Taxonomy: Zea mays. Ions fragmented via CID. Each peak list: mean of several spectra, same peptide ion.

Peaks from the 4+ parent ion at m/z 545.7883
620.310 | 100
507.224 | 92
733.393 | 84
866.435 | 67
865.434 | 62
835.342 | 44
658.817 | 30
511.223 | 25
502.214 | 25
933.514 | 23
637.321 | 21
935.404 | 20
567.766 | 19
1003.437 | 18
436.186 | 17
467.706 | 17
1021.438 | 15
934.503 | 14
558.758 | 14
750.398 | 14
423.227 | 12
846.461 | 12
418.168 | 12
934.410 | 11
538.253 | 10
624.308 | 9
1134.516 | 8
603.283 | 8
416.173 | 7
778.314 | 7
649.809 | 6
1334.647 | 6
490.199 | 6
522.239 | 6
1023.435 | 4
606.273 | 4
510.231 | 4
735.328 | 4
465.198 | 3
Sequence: MHHSLGDGVSLLSLLIAC(+57.02)TR
Confidence: 99%
Alternatives: none
Calculated mass: 2179.1242 Da; Cleavages seen: 12 of 19; Order not fixed by the main ion series: M1-L5, G6-D7, C18-R20
Annotation: 436.186 y3; 507.224 y4; 620.310 y5; 733.393 y6; 846.461 y7; 933.514 y8; 606.273 b5; 778.314 b7; 835.342 b8; 418.168 b8++; 934.410 b9; 467.706 b9++; 1021.438 b10; 511.223 b10++; 1134.516 b11; 567.766 b11++; 624.308 b12++; 1334.647 b13; 490.199 y4-NH3; 603.283 y5-NH3; 750.398 y14-H2O++; 1003.437 b10-H2O; 502.214 b10-H2O++; 558.758 b11-H2O++; 658.817 b13-H2O++; 934.503 y8 13C